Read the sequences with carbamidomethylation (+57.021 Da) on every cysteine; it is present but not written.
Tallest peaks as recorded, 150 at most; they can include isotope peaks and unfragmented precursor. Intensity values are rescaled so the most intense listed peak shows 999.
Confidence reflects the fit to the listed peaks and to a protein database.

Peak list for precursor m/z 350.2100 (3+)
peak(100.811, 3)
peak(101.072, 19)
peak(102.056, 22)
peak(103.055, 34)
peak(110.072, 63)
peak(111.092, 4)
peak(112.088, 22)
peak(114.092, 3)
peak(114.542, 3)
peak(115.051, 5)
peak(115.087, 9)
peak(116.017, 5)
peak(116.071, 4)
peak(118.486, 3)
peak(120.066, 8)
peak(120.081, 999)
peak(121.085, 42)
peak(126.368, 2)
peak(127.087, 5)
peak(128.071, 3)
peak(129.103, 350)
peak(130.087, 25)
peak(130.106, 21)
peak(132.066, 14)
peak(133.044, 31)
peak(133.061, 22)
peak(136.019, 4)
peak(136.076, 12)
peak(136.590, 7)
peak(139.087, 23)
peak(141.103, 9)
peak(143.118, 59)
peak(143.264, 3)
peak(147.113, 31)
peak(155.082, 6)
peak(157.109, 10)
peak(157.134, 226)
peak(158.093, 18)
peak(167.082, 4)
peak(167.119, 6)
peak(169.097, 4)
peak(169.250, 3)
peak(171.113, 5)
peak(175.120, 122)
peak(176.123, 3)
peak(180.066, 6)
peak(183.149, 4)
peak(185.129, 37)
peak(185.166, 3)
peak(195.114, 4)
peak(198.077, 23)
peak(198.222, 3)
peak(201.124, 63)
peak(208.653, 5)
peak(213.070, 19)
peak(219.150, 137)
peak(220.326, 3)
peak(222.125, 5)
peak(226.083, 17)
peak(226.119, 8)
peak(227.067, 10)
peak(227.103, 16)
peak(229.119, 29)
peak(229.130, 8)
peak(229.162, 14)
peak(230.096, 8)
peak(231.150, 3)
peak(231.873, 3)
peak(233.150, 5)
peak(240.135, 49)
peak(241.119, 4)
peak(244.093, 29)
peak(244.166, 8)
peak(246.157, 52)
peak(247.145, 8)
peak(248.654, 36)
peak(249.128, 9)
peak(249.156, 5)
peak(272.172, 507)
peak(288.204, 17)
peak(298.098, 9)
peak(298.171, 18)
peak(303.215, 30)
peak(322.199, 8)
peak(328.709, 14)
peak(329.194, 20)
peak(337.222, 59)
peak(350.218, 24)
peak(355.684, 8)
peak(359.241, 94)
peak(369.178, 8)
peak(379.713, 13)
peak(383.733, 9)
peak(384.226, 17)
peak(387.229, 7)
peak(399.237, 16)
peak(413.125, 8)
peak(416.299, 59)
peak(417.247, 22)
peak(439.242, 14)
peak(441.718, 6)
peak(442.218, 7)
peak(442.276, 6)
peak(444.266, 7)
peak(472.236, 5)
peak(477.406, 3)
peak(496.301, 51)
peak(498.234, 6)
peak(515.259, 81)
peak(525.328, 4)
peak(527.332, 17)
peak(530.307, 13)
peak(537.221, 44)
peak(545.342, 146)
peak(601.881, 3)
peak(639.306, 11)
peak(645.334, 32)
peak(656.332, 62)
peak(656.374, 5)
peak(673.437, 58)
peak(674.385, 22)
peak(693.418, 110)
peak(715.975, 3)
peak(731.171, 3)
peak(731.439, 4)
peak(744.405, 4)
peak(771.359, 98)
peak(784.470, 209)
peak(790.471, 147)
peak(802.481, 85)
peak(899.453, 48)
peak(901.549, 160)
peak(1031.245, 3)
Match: FVEKEIRK (confidence 0.99)
PTMs: none; Chemical formula: C48H81N13O13; Intensity explained: 49%; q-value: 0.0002; Protein: V-type proton ATPase 116 kDa subunit a 1 (Atp6v0a1, Q9Z1G4); Position in protein: 67-74; Observed mass: 1047.608 Da; Stretches of unproven order: none
Assigned peaks: 120.081 [F immonium], 129.103 [y1-H2O], 784.470 [y6-H2O], 901.549 [y7], 545.342 [y4], 219.150 [a2], 802.481 [y6], 201.124 [int. VE-CO], 416.299 [y3], 337.222 [y5++], 673.437 [y5], 121.085 [F immonium 13C], 147.113 [y1], 303.215 [y2], 229.119 [int. VE], 130.087 [y1-NH3], 112.088 [R-NH3 immonium], 102.056 [E immonium], 130.106 [y1-H2O 13C], 527.332 [y4-H2O], 399.237 [int. EIR], 328.709 [y5-NH3++], 247.145 [b2], 442.276 [y7-H2O++], 208.653 [y3++]

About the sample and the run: Material from Mus musculus was analysed. The protease here was trypsin. Mass spectrometer used: Q Exactive HF. Charge deconvolution was applied to those fragments whose charge was readable.